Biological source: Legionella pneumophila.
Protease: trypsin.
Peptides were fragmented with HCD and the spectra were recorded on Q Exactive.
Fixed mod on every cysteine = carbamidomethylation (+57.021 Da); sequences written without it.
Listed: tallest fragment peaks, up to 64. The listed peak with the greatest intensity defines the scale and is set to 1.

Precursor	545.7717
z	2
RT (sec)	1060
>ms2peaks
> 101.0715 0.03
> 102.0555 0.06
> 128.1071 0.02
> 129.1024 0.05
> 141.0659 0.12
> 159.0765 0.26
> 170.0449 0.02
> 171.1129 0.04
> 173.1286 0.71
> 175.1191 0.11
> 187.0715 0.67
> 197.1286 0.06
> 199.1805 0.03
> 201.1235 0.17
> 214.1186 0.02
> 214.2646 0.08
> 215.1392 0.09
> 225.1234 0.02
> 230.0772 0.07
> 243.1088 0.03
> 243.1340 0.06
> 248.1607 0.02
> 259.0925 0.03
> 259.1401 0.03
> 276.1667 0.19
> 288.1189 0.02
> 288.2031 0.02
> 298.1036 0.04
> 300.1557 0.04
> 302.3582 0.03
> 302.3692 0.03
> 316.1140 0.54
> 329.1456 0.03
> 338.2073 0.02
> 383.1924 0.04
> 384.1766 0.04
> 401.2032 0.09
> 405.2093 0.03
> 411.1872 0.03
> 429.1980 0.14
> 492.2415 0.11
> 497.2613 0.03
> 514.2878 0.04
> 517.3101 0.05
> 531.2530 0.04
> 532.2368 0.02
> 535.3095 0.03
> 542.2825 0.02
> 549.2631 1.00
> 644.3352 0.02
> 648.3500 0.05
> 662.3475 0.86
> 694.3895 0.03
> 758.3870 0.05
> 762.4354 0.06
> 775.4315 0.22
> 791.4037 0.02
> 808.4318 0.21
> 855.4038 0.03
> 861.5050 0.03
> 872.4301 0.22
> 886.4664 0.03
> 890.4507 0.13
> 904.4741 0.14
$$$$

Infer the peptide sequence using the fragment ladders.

The precursor's neutral mass is 1089.529 Da, given m/z 545.7717 and charge 2+.

y ions in order from the C-terminus, measured from water plus a proton (19.018):
y1 175.1191: +156.1013 = R
y2 276.1667: +101.0476 = T
y3 405.2093: +129.0426 = E
y4 492.2415: +87.0322 = S
y5 549.2631: +57.0216 = G
y6 662.3475: +113.0844 = L/I
y7 775.4315: +113.0840 = L/I
y8 904.4741: +129.0426 = E
Gap from the last y ion to MH+: 186.06 = a gap consistent with W, or A + D, or E + G

The b series is read from the N-terminus and starts from a proton (1.007):
b? 187.0715: +186.0642 = a gap consistent with W, or A + D, or E + G
b? 316.1140: +129.0425 = E
b? 429.1980: +113.0840 = L/I
b? 542.2825: +113.0845 = L/I

Combined: {186.0642}ELLGSETR. These steps give only the mass of each gap. Any L could be I.

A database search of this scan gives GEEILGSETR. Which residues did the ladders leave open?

The gap of 186.0642 is GE, calculated 186.064.
Its calculated mass is 1089.530 Da, and the precursor gives 1089.529.

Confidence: 0.99
Annotation: 549.2631 [y5] | 662.3475 [y6] | 187.0715 [b2] | 316.1140 [b3] | 159.0765 [a2] | 775.4315 [y7] | 276.1667 [y2] | 904.4741 [y8] | 429.1980 [b4] | 492.2415 [y4] | 175.1191 [y1] | 401.2032 [a4] | 215.1392 [int. EI-28] | 243.1340 [int. EI] | 102.0555 [imm E] | 514.2878 [a5] | 531.2530 [y5-18] | 298.1036 [b3-18] | 171.1129 [int. LG] | 886.4664 [y8-18] | 405.2093 [y3] | 411.1872 [b4-18] | 259.0925 [int. EE] | 259.1401 [y2-17] | 644.3352 [y6-18] | 288.1189 [a3] | 542.2825 [b5] | 225.1234 [int. EI-18] | 532.2368 [y5-17]